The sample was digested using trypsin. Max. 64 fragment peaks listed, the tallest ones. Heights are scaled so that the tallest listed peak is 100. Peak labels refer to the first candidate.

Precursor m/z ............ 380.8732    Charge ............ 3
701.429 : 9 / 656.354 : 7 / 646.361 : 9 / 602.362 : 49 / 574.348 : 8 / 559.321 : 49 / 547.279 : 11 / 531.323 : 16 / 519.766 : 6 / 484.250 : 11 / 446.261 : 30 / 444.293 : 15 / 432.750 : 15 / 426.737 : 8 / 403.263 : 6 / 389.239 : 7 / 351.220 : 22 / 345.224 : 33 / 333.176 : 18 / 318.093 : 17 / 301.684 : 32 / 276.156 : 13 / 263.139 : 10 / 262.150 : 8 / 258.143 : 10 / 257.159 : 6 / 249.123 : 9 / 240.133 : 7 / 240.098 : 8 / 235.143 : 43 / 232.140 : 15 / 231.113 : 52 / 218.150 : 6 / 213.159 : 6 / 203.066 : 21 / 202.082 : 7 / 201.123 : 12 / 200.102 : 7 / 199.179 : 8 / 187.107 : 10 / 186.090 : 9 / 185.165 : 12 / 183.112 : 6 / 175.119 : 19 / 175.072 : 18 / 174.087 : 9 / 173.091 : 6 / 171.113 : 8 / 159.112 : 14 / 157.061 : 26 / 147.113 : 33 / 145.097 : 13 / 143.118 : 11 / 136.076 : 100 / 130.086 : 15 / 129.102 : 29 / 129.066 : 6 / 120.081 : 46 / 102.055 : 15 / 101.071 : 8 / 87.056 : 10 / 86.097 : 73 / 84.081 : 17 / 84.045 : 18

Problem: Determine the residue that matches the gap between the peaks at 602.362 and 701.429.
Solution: With a residue mass of 99.068, valine (V) matches the gap of 99.067.

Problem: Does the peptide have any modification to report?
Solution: The answer is no.

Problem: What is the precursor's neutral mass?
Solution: 1139.598 Da, calculated as (m/z − 1.00728) × 3.

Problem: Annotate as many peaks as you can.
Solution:
- 147.113: y1
- 403.263: y3
- 531.323: y4
- 602.362: y5
- 301.684: y5^2
- 701.429: y6
- 351.220: y6^2
- 432.750: y7^2
- 129.102: y1-18
- 130.086: y1-17
- 102.055: a1
- 249.123: a2
- 84.045: E-18 immonium
- 84.081: K-17 immonium
- 101.071: Q immonium
- 120.081: F immonium
- 136.076: Y immonium

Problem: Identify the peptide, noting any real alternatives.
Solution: EFYVAQQKK
Match confidence: 99%